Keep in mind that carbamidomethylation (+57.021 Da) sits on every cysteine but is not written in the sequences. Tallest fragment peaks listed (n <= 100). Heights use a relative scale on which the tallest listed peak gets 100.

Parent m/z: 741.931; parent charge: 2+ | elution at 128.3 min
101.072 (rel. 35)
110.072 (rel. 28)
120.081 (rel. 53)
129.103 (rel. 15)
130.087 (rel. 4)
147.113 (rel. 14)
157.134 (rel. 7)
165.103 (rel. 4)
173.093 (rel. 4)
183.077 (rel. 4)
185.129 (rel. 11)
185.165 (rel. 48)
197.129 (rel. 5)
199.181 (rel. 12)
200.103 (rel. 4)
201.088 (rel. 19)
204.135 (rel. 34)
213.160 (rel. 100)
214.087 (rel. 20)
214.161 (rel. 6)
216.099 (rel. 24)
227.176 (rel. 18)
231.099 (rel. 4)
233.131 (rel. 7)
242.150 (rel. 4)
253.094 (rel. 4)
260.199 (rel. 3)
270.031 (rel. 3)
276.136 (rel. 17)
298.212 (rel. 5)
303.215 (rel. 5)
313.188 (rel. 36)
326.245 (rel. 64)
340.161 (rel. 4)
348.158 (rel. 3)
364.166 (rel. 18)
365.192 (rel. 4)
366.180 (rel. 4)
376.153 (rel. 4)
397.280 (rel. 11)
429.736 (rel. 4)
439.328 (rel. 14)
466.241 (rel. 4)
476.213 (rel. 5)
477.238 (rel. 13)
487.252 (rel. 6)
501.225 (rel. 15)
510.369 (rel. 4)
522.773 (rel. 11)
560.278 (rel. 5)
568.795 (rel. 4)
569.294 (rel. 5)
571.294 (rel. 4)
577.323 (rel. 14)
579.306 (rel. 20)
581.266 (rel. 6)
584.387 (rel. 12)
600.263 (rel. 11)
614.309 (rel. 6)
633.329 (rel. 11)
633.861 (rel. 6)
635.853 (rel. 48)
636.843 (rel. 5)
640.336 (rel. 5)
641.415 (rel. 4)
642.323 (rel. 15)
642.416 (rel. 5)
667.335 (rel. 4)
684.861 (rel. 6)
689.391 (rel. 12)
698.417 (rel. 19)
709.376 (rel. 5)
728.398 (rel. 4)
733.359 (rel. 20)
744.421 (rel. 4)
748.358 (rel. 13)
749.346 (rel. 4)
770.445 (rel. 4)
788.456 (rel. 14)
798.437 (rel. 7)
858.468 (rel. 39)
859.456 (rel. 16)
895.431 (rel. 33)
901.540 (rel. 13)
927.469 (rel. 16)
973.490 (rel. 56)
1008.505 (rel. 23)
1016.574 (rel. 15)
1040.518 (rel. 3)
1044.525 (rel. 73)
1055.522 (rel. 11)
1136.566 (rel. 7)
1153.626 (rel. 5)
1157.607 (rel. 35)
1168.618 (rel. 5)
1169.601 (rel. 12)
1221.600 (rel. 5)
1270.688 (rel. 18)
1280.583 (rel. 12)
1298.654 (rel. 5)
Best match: LVILAN(deam)NCPALRK
ID confidence: confident, 98%
PTMs: deamidation on N6
Intensity explained: 42%
Bonds covered: 9 of 12
From protein: Large ribosomal subunit protein eL30 (RPL30, P62888)
Organism: Homo sapiens
Precursor neutral mass: 1481.847 Da
Order not shown by the fragments: L1-V2, P9-L11
Matched peaks: y1+ 147.113, y2+ 303.215, y5+ 584.387, y6+ 744.421, y7+ 858.468, y7++ 429.736, y8+ 973.490, y8++ 487.252, y9+ 1044.525, y9++ 522.773, y10+ 1157.607, y10++ 579.306, y11+ 1270.688, y11++ 635.853, b2+ 213.160, b3+ 326.245, b4+ 439.328, b5+ 510.369, y1-H2O+ 129.103, y1-NH3+ 130.087, a2+ 185.165, internal-ILA 298.212, internal-VILA 397.280
Probably mixed in: EAFQLFDRTGDGK (2+, m/z 742.36): b2+ 201.088, y2+ 204.135, b3+ 348.158, b4+ 476.213, y6+ 633.329, y7+ 748.358, y8+ 895.431, y10+ 1136.566

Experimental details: The sample is from Homo sapiens. Experimental condition: material: cells; extract: HLA class I bound peptides (immunoprecipitation); fraction: SCX fraction 2. Fragmentation by HCD.